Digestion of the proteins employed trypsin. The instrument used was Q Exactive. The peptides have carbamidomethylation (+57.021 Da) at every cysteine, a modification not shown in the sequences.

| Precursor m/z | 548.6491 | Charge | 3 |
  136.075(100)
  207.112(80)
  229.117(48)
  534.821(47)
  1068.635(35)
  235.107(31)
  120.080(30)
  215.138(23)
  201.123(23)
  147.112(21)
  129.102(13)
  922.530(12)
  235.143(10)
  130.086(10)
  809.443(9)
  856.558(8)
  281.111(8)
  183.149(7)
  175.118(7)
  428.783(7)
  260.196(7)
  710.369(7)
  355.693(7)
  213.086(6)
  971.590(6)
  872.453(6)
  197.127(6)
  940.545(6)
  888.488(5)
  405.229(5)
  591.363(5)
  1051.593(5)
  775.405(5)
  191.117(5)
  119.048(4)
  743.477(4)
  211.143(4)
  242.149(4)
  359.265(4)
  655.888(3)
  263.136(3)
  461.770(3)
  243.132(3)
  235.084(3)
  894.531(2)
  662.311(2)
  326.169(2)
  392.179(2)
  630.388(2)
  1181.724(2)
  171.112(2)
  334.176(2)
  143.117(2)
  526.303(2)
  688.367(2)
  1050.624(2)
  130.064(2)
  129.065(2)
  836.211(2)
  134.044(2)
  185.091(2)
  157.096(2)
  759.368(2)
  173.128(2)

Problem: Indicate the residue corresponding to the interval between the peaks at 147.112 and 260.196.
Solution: The gap amounts to 113.084; the matching residue is leucine or isoleucine (L/I) at residue mass 113.084.

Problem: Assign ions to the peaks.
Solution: y1 147.112, y2 260.196, y3 359.265, y5 630.388, y6 743.477, y7 856.558, y7++ 428.783, y8 971.590, y9 1068.635, y9++ 534.821, y10 1181.724, y10++ 591.363, y11++ 655.888, b2 235.107, b3 334.176, y1-H2O 129.102, y1-NH3 130.086, y9-H2O 1050.624, y9-NH3++ 526.303, a2 207.112, IP-CO internal 183.149, PD-CO internal 185.091, VE-CO internal 201.123, IP internal 211.143, PD internal 213.086, EI-CO internal 215.138, VE internal 229.117, YV-CO internal 235.143, EI internal 243.132, YV internal 263.136, IPD internal 326.169, YVE internal 392.179, imm. Y 136.075

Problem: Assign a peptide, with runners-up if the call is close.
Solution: AYVEIPDIIRDVIK
Assignment confidence: confident, 99%

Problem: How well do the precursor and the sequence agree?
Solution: The theoretical value, m/z 548.6504, yields a relative error of -2.4 ppm.

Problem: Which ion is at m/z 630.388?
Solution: The ion y5 accounts for m/z 630.388: the last 5 residues (RDVIK), charge 1+.